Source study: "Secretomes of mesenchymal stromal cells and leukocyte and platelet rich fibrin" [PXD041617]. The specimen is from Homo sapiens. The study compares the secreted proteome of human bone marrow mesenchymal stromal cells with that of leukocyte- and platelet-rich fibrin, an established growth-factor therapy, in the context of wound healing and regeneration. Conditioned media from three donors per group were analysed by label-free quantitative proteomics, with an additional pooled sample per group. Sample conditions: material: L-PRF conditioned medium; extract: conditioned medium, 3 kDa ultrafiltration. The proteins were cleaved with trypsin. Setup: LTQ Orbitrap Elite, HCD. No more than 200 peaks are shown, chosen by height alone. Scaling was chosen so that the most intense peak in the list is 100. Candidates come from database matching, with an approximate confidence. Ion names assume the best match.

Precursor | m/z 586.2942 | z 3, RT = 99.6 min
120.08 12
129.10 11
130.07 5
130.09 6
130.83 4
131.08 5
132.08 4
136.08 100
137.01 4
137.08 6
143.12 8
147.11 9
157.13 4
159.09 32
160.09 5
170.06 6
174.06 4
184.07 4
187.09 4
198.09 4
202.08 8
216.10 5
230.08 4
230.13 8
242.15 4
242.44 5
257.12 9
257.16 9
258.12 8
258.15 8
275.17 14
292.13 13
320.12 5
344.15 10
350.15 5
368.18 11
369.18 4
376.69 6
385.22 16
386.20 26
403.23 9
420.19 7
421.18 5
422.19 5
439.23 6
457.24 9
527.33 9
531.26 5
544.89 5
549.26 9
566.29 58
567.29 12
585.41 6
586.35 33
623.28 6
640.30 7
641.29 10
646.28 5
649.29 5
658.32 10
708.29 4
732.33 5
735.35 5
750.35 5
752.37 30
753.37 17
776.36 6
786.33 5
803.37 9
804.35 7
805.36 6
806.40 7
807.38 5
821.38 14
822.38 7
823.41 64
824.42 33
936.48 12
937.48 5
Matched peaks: y1 +K (147.11); y2 +Q (275.17); y3 +Q (403.23); y4 +Y (566.29); y5 +W (752.37); y5++ (376.69); y6 +A (823.41); y7 +L (936.48); b4 (344.15); b5 +I (457.24); b7 +SN (658.32); b8 +Y (821.38); y1-H2O (129.10); y1-NH3 (130.09); y2-H2O (257.16); y2-NH3 (258.15); y3-H2O (385.22); y3-NH3 (386.20); y4-NH3 (549.26); y5-NH3 (735.35); y5-NH3++ (368.18); b5-H2O (439.23); b7-H2O (640.30); b7-NH3 (641.29); b8-H2O (803.37); b8-NH3 (804.35); a2 (131.08); internal SQ-H2O (198.09); internal SQ (216.10); internal QQ (257.12); internal YQ (292.13); internal WY (350.15); internal YQQ (420.19); internal AWY (421.18); immonium Y (136.08); immonium W (159.09); immonium Y 13C (137.08); immonium W 13C (160.09); y4 13C (567.29); y5 13C (753.37); b8 13C (822.38); y7 13C (937.48)
Peptide candidates:
#1 ASQGISNYLAWYQQK (prob. 0.99)
Molecular formula: C80H117N21O24
Monoisotopic mass: 1755.8580 Da
Intensity explained: 71%
Cleavages seen: 10 of 14
Organism: Homo sapiens